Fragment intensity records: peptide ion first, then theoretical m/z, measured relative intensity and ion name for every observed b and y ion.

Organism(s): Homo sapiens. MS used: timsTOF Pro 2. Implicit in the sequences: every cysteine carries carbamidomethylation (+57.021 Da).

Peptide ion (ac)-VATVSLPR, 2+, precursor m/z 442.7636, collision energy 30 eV
272.1717	1000 [y2]
314.1711	592 [b3]
385.2558	747 [y3]
413.2395	747 [b4]
472.2878	776 [y4]
500.2715	632 [b5]
571.3562	506 [y5]
672.4039	592 [y6]
743.4410	626 [y7]

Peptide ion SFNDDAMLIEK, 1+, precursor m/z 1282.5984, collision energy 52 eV
502.3235	603 [y4]
579.2045	580 [b5]
633.3640	756 [y5]
650.2416	1000 [b6]
781.2821	489 [b7]
894.3662	901 [b8]
1007.4503	573 [b9]
1136.4928	893 [b10]

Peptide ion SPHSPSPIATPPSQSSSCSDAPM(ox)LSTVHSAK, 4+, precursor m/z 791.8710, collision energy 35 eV
305.1819	633 [y3]
322.1510	511 [b3]
345.6639	521 [b7^2]
402.2060	444 [b8^2]
409.1830	264 [b4]
437.7245	724 [b9^2]
442.2408	418 [y4]
488.2484	736 [b10^2]
506.2358	366 [b5]
536.7747	659 [b11^2]
543.7842	1000 [y10^2]
579.3028	412 [y11^2]
593.2678	366 [b6]
642.3569	42 [y6]
729.3890	450 [y7]
803.4046	424 [b8]
842.4730	534 [y8]
847.3796	447 [y16^2]
874.4418	495 [b9]
890.8956	260 [y17^2]
946.9258	244 [b19^2]
975.4894	312 [b10]
989.5084	331 [y9]
998.4410	447 [y19^2]
1046.9673	453 [y20^2]
1086.5612	418 [y10]
1095.4938	746 [y21^2]
1146.0176	228 [y22^2]

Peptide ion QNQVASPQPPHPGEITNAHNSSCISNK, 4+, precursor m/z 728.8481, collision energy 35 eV
243.1088	1000 [b2]
371.1674	521 [b3]
470.2358	360 [b4]
708.3345	698 [y6]
725.3577	727 [b7]
864.9021	550 [y16^2]

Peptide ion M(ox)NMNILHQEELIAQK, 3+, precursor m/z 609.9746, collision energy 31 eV
262.0856	237 [b2]
346.2085	374 [y3]
393.1261	345 [b3]
459.2926	200 [y4]
507.1690	235 [b4]
548.2933	837 [y9^2]
572.3766	246 [y5]
604.8353	334 [y10^2]
620.2531	261 [b5]
628.7736	417 [b10^2]
661.3774	224 [y11^2]
685.3156	530 [b11^2]
701.4192	191 [y6]
718.3988	635 [y12^2]
733.3372	290 [b6]
783.9191	1000 [y13^2]
830.4618	235 [y7]
840.9406	624 [y14^2]
958.5204	369 [y8]
1095.5793	299 [y9]

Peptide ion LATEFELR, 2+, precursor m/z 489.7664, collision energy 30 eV
288.2030	391 [y2]
417.2456	395 [y3]
562.2872	515 [b5]
564.3140	949 [y4]
691.3297	337 [b6]
693.3566	359 [y5]
794.4043	1000 [y6]
865.4414	446 [y7]

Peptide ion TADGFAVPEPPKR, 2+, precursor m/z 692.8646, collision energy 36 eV
497.3195	959 [y4]
662.3144	557 [b7]
723.4148	913 [y6]
822.4832	1000 [y7]
888.4098	660 [b9]
893.5203	629 [y8]
1097.6102	536 [y10]

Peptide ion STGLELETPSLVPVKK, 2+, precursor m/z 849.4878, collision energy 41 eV
246.1084	648 [b3]
359.1925	318 [b4]
471.3289	1000 [y4]
488.2351	302 [b5]
570.3973	134 [y5]
601.3192	492 [b6]
730.3618	203 [b7]
831.4094	302 [b8]
867.5662	252 [y8]
968.6139	268 [y9]
1015.4943	268 [b10]
1097.6565	209 [y10]
1210.7406	308 [y11]
1509.8887	393 [y14]

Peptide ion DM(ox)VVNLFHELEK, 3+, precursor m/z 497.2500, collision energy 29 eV
263.0696	849 [b2]
362.1380	1000 [b3]
518.2820	164 [y4]
564.8060	906 [y9^2]
655.3409	591 [y5]
802.4094	723 [y6]
1029.5364	635 [y8]